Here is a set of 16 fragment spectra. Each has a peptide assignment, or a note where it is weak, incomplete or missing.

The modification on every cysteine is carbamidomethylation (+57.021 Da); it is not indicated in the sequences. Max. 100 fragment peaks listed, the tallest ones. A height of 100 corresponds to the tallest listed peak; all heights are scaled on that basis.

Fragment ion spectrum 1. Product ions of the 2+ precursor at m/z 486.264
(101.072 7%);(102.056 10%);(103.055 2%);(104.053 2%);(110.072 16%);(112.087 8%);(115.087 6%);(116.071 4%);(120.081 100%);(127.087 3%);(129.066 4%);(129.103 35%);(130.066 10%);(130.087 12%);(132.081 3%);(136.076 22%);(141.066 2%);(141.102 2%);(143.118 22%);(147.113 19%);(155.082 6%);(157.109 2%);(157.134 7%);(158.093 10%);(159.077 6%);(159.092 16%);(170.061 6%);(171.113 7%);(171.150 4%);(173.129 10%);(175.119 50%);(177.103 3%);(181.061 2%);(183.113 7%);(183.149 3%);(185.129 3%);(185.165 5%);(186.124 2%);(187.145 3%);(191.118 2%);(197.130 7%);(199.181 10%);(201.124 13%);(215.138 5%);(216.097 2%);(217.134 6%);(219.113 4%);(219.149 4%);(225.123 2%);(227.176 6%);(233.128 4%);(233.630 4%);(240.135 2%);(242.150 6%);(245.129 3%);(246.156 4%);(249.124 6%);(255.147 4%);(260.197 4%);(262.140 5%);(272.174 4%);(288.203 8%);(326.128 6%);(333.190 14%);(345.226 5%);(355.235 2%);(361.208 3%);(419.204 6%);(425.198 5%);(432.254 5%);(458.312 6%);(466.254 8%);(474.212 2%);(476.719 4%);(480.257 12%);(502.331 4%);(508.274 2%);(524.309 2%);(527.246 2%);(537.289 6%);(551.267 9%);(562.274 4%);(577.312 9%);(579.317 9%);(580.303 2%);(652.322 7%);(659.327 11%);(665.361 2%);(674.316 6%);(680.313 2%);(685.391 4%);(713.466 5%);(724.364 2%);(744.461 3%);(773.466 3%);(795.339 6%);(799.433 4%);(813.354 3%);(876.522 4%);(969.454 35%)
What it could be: none found
Observed mass: 970.513 Da

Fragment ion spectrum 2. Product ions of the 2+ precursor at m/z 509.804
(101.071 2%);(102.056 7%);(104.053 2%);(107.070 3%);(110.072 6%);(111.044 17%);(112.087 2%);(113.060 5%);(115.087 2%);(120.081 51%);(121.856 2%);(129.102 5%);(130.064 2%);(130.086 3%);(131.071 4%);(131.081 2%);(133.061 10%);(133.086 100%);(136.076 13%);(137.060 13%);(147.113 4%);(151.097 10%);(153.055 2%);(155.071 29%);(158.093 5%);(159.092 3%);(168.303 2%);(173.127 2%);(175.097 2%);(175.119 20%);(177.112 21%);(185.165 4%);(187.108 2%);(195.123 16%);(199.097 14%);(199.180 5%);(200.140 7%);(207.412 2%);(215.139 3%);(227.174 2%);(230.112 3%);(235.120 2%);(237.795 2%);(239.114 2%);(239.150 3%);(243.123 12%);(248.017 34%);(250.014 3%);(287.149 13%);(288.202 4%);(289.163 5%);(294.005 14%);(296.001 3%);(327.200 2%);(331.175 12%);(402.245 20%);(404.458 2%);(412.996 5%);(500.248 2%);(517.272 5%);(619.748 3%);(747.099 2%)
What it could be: unassigned
Observed mass: 1017.593 Da

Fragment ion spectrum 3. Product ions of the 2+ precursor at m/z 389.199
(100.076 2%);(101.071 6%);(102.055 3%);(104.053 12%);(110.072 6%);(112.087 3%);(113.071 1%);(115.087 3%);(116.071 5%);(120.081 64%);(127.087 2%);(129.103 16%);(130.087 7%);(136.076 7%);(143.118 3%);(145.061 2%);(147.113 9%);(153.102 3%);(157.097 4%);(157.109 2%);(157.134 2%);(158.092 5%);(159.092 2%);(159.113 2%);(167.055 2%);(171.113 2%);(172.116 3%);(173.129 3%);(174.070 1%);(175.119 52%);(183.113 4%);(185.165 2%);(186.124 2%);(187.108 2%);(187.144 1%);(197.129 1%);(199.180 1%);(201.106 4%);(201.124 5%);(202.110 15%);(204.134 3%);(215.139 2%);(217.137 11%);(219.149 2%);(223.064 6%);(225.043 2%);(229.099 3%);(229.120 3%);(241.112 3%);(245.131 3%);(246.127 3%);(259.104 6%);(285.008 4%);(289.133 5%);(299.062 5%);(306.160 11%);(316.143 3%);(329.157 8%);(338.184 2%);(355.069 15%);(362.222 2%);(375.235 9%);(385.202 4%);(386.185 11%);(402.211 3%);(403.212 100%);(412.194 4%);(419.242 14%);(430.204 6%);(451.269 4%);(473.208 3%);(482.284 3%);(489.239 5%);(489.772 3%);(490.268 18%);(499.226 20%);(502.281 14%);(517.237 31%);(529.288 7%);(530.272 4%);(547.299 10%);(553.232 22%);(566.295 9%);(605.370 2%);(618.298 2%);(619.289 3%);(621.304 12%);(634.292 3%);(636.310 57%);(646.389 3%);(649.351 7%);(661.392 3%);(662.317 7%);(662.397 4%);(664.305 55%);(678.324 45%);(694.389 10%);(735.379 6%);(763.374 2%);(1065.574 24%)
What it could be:
  VGMDSLR 85%
  anything else 15%
Molecular formula: C31H56N10O11S
Intensity explained: 17%
Protein: Kynureninase (KYNU, Q38FV7)
Taxon: Trypanosoma brucei
Observed mass: 776.383 Da
Interpreted peaks:
ion	m/z
y1	175.119
y3	375.235
y5	621.304
y6	678.324
b2	157.097
y1-H2O	157.109
y1-NH3	158.092
a2	129.103
imm. M	104.053
imm. R-NH3	112.087

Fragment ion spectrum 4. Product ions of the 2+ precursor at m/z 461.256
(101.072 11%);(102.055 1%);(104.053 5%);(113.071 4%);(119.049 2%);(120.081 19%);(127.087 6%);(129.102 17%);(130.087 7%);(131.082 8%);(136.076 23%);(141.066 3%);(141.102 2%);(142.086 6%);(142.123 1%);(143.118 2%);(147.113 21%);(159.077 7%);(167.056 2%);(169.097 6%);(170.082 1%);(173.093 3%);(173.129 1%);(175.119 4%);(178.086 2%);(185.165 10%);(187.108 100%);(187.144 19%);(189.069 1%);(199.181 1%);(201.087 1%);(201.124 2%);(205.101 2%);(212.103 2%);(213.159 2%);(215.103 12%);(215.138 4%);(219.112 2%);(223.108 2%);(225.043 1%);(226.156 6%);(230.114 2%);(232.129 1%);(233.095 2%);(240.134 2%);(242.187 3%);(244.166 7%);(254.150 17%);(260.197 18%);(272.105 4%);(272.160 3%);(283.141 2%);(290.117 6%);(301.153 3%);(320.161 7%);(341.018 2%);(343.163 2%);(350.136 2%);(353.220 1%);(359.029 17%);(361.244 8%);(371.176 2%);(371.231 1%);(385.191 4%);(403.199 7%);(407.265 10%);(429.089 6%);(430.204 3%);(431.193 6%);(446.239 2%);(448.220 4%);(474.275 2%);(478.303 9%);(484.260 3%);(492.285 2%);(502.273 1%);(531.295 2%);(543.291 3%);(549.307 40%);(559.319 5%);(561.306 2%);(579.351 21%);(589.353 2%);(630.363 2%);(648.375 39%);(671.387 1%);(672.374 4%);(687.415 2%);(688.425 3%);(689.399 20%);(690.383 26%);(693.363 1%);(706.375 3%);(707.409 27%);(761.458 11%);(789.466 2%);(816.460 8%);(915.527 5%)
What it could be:
  DVQTAFLK 95%
Molecular formula: C42H68N10O13
Intensity explained: 48%
Protein: RNA helicase (Tb10.70.7730, Q38CI6)
Taxon: Trypanosoma brucei
Observed mass: 920.497 Da
Interpreted peaks:
ion	m/z
y1	147.113
y2	260.197
y3	407.265
y4	478.303
y5	579.351
y6	707.409
b2	215.103
b3	343.163
y1-H2O	129.102
y1-NH3	130.087
y2-H2O	242.187
y6-H2O	689.399
y6-NH3	690.383
a2	187.108
int(TA)	173.093
int(QT-H2O)	212.103
int(AF)	219.112
int(QT)	230.114
int(QTA-H2O)	283.141
int(QTA)	301.153
int(TAF)	320.161
int(QTAF)	448.220
imm. Q	101.072
imm. F	120.081

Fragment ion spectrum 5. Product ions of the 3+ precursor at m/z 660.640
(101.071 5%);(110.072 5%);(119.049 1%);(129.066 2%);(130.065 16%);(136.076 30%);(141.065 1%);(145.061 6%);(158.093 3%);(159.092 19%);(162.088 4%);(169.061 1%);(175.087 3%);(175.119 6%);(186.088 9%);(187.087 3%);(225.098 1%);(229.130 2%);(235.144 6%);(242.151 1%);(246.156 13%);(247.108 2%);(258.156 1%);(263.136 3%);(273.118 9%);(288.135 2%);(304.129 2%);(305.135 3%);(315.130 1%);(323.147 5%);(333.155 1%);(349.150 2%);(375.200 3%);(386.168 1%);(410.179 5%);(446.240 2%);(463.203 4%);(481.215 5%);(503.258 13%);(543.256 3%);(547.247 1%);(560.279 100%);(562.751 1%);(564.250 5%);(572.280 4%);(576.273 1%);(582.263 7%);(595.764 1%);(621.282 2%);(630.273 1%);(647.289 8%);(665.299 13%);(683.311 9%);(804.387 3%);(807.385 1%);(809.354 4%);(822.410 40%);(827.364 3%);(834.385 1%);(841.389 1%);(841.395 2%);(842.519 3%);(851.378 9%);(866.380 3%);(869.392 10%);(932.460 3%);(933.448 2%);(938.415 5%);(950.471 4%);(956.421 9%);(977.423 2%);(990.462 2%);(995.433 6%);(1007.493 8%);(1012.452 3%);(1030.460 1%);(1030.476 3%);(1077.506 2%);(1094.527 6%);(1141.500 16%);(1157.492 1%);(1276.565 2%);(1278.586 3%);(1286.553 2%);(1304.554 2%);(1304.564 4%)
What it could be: unknown
Observed mass: 1978.898 Da

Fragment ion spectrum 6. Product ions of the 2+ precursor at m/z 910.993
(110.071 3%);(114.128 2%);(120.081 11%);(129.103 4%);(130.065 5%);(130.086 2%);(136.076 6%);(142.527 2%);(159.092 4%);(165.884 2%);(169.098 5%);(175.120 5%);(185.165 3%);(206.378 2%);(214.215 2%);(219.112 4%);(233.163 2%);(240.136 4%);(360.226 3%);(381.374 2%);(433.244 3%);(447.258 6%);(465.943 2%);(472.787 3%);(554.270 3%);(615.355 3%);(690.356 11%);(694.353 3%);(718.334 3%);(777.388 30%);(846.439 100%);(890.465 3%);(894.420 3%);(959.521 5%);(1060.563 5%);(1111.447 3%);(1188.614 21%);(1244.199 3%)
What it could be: no confident match
Observed mass: 1819.971 Da

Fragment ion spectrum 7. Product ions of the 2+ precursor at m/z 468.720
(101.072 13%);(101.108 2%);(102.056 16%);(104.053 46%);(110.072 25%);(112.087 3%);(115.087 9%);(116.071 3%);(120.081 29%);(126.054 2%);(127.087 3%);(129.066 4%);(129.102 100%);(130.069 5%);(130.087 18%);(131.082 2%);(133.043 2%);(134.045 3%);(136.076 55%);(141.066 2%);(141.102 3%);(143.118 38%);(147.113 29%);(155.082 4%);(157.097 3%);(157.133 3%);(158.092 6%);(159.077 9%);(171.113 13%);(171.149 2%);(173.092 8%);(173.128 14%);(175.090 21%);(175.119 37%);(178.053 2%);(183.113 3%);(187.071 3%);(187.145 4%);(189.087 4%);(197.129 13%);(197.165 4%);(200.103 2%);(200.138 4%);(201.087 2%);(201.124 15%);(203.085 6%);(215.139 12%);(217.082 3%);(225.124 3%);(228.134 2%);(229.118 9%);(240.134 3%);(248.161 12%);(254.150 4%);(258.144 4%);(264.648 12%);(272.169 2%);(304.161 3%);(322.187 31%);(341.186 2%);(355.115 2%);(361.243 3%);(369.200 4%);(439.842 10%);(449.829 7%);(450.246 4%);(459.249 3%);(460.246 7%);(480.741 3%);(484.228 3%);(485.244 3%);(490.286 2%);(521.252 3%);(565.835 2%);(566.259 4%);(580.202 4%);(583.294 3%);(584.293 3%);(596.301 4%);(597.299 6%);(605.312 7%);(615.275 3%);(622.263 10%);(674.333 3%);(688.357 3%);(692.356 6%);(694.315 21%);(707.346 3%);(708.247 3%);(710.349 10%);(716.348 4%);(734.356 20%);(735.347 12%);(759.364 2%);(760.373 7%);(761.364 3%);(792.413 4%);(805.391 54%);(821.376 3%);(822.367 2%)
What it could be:
  MAEDELTK 99%
Molecular formula: C38H65N9O16S
Intensity explained: 36%
Protein: Uncharacterized protein (Tb11.01.1390, Q383W6)
Taxon: Trypanosoma brucei
Observed mass: 935.425 Da
Interpreted peaks:
ion	m/z
y1	147.113
y2	248.161
y3	361.243
y4	490.286
y5	605.312
y6	734.356
y7	805.391
b2	203.085
y1-H2O	129.102
y1-NH3	130.087
y6-H2O	716.348
a2	175.090
imm. K	101.108
imm. E	102.056
imm. M	104.053

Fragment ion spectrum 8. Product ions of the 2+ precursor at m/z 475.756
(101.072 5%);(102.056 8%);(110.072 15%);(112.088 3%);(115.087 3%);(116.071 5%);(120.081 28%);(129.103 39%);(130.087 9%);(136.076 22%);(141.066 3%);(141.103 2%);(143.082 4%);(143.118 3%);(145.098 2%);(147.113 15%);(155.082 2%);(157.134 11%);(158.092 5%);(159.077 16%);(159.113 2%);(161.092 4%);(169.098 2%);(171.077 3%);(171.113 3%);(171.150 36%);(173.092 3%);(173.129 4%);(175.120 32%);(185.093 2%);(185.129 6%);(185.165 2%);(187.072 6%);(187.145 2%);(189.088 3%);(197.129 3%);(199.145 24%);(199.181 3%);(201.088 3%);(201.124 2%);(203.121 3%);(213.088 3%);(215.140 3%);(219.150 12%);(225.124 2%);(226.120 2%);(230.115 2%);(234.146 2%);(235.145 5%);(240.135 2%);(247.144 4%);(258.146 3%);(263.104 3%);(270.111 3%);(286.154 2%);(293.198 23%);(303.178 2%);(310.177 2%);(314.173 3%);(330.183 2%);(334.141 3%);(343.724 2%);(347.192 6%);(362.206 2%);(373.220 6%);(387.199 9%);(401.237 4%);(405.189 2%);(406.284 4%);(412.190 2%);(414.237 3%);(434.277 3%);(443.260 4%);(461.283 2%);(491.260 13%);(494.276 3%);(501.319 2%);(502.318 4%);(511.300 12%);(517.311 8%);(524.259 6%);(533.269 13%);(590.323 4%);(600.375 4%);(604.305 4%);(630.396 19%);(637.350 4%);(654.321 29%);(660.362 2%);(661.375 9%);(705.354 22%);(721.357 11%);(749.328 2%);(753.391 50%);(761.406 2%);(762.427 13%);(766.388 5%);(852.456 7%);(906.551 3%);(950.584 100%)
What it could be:
  ALELHPDR 40%
  ALEIHPDR 40%
  anything else 20%
Mass alone cannot separate the I and L versions.
Observed mass: 949.497 Da
Interpreted peaks (best match):
ion	m/z
y1	175.120
y3	387.199
y4	524.259
y5	637.350
y6	766.388
b2	185.129
b3	314.173
b6	661.375
y1-NH3	158.092
a2	157.134
imm. E	102.056
imm. H	110.072
imm. R-NH3	112.088

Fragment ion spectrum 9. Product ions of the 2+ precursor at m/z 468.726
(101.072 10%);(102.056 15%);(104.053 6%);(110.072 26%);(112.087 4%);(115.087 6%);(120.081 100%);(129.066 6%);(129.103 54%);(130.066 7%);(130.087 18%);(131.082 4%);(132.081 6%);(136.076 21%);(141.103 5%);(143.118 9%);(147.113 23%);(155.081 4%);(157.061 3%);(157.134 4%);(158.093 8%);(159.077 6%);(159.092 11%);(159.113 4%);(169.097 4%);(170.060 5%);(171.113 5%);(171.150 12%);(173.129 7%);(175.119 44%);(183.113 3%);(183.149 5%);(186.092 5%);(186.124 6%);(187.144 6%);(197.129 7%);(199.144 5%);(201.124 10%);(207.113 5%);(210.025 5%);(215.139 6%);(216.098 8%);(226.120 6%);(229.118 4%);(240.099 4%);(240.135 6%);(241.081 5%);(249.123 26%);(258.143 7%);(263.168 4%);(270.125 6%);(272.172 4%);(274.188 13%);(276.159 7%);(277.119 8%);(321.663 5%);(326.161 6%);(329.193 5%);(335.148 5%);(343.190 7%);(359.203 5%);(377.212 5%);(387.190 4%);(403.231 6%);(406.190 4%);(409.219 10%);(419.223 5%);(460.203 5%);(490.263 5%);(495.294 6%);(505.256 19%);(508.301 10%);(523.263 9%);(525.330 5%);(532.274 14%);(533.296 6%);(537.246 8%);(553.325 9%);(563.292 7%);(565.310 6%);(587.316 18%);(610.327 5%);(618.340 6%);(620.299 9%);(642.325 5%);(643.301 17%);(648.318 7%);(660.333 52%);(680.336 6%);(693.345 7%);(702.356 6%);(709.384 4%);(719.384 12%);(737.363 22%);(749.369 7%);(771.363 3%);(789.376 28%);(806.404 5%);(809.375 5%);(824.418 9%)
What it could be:
  FEQEEVR 98%
Molecular formula: C40H61N11O15
Intensity explained: 35%
Protein: HECT domain-containing protein (Tb09.160.0350, Q38G06)
Taxon: Trypanosoma brucei
Observed mass: 935.437 Da
Interpreted peaks:
ion	m/z
y1	175.119
y2	274.188
y3	403.231
y4	532.274
y5	660.333
y6	789.376
b2	277.119
y1-NH3	158.093
y5-H2O	642.325
y5-NH3	643.301
y5-H2O^2	321.663
y6-H2O	771.363
a2	249.123
imm. Q	101.072
imm. E	102.056
imm. R-NH3	112.087
imm. F	120.081

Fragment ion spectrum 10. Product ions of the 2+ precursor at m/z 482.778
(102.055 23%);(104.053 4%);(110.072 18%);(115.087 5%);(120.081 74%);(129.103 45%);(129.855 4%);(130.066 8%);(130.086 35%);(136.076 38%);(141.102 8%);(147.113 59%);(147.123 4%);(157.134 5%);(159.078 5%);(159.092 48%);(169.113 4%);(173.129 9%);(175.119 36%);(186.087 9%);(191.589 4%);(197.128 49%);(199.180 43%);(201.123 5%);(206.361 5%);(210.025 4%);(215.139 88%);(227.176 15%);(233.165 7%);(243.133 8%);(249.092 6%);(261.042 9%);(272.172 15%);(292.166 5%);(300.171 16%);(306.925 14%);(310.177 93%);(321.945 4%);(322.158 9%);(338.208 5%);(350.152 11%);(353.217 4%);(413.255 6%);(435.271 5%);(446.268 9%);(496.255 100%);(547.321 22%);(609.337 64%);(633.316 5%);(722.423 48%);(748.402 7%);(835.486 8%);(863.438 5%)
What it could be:
  ELLLWYK 90%
Molecular formula: C49H73N9O11
Intensity explained: 67%
Protein: Intraflagellar transport protein 22 (IFT22, Q381A3)
Taxon: Trypanosoma brucei
Observed mass: 963.541 Da
Interpreted peaks:
ion	m/z
y1	147.113
y2	310.177
y3	496.255
y4	609.337
y5	722.423
b2	243.133
y1-H2O	129.103
y1-NH3	130.086
y2-H2O	292.166
b3-H2O	338.208
a1	102.055
a2	215.139
int(LL-CO)	199.180
int(LL)	227.176
int(LW)	300.171
int(WY-CO)	322.158
int(WY)	350.152
int(LLW)	413.255
imm. Y	136.076
imm. W	159.092

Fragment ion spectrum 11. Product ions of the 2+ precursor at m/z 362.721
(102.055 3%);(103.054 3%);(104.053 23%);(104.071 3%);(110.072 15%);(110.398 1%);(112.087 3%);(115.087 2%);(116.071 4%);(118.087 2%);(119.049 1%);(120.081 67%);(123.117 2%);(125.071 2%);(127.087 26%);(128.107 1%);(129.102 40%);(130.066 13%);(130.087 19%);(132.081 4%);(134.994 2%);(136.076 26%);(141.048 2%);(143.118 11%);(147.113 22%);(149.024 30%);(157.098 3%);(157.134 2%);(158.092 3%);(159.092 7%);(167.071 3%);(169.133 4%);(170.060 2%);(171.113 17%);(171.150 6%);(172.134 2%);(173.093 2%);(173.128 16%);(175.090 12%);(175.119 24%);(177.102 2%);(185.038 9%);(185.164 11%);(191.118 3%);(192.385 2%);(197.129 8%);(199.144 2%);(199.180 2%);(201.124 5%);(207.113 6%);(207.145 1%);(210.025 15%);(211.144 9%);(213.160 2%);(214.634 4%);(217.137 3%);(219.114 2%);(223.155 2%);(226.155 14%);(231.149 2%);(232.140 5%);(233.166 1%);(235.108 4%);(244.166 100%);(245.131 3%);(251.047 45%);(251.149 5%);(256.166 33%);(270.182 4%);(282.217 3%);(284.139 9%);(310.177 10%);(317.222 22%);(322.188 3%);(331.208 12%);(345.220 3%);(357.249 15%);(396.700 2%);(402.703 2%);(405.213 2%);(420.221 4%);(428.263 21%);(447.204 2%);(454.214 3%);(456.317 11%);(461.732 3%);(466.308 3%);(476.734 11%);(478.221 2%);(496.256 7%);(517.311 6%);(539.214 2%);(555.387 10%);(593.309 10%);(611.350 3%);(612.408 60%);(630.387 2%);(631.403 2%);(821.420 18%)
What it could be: unknown
Observed mass: 723.427 Da

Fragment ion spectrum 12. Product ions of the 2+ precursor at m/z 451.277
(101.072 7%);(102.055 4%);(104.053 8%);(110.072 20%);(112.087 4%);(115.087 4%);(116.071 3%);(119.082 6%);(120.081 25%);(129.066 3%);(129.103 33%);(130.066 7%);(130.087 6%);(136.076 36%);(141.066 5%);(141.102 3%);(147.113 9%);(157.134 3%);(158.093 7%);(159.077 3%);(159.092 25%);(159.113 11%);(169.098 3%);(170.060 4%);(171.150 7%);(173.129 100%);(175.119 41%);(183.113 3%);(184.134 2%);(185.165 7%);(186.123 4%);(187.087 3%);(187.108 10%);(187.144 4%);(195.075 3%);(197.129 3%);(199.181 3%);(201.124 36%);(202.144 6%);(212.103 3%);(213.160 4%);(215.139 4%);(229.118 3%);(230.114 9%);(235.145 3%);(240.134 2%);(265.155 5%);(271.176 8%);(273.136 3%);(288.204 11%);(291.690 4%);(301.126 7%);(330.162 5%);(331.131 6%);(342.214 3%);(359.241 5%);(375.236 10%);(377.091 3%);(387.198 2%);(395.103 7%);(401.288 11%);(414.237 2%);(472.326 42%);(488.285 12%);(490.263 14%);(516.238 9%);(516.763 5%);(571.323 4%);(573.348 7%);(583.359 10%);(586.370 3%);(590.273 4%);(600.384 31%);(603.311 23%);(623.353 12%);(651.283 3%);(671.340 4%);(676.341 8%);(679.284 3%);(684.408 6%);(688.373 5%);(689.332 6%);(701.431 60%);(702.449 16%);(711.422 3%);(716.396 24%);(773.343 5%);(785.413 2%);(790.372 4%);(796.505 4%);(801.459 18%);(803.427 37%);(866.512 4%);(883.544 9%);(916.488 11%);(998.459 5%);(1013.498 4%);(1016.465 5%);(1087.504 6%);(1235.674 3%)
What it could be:
  SLTQAILR 98%
Molecular formula: C39H72N12O12
Intensity explained: 38%
Protein: Uncharacterized protein (Tb10.70.6830, Q38CB7)
Taxon: Trypanosoma brucei
Observed mass: 900.539 Da
Interpreted peaks:
ion	m/z
y1	175.119
y2	288.204
y3	401.288
y4	472.326
y5	600.384
y6	701.431
b2	201.124
y1-NH3	158.093
y2-NH3	271.176
y5-NH3	583.359
y6-NH3	684.408
y6-H2O^2	342.214
y7-H2O	796.505
b2-H2O	183.113
a2	173.129
int(LTQA)	414.237
imm. Q	101.072
imm. R-NH3	112.087

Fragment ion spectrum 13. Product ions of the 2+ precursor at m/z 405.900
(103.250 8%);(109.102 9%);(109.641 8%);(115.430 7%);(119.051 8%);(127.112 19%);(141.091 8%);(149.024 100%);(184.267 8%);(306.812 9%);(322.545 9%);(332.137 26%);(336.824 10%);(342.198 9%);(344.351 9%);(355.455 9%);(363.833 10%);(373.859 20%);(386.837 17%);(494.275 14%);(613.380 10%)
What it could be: no peptide assigned
Observed mass: 809.785 Da

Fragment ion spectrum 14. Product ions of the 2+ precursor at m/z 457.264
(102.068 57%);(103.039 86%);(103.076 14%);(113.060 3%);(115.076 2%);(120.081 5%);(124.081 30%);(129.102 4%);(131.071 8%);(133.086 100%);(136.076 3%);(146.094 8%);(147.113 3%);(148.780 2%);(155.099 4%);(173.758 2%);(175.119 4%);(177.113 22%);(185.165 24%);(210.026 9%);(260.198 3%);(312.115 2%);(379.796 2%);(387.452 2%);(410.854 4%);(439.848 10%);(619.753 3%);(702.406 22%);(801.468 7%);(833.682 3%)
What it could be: no reliable match
Observed mass: 912.513 Da

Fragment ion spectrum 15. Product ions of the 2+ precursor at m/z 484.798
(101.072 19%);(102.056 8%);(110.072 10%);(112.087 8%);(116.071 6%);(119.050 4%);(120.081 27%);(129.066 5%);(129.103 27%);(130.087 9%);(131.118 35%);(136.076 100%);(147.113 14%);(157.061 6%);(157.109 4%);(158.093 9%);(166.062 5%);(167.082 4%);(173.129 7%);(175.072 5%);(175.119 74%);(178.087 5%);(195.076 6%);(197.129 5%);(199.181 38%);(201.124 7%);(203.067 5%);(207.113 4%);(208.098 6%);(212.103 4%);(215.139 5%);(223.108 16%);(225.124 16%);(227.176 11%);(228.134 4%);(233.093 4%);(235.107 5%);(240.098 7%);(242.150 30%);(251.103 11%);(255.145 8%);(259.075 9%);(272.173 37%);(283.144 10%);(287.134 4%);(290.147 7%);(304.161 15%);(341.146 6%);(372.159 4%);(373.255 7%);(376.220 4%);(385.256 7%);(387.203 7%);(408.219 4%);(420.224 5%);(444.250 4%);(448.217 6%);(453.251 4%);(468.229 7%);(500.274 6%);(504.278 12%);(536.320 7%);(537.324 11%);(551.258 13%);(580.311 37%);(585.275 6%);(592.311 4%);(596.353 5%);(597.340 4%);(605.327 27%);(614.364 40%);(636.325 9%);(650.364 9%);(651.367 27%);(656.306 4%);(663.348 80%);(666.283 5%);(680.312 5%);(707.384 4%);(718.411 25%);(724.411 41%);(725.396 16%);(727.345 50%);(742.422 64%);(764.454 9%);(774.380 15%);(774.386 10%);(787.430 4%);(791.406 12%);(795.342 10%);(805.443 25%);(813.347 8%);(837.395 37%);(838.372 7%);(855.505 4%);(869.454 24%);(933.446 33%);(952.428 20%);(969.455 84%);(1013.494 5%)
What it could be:
  LLQQTLPR 95%
Molecular formula: C43H77N13O12
Intensity explained: 25%
Protein: Uncharacterized protein (Tb03.30P12.1130, Q57ZA1)
Taxon: Trypanosoma brucei
Observed mass: 967.581 Da
Interpreted peaks:
ion	m/z
y1	175.119
y2	272.173
y3	385.256
y5	614.364
y6	742.422
y7	855.505
b2	227.176
y1-H2O	157.109
y1-NH3	158.093
y2-NH3	255.145
y5-H2O	596.353
y5-NH3	597.340
y6-H2O	724.411
y6-NH3	725.396
a2	199.181
imm. Q	101.072
imm. R-NH3	112.087

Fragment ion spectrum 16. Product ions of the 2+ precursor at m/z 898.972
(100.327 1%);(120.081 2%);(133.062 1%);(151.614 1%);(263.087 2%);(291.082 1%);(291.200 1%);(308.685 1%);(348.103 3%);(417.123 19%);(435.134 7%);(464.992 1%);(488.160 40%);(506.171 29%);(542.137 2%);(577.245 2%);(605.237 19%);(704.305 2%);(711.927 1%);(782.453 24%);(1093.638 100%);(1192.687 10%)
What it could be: no peptide assigned
Observed mass: 1795.929 Da

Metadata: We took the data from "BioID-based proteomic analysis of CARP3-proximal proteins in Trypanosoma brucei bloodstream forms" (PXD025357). Taxonomy: Trypanosoma brucei. The digest was prepared with trypsin. Spectra from Q Exactive. Where isotope peaks gave a fragment's charge, it was converted to its singly charged m/z.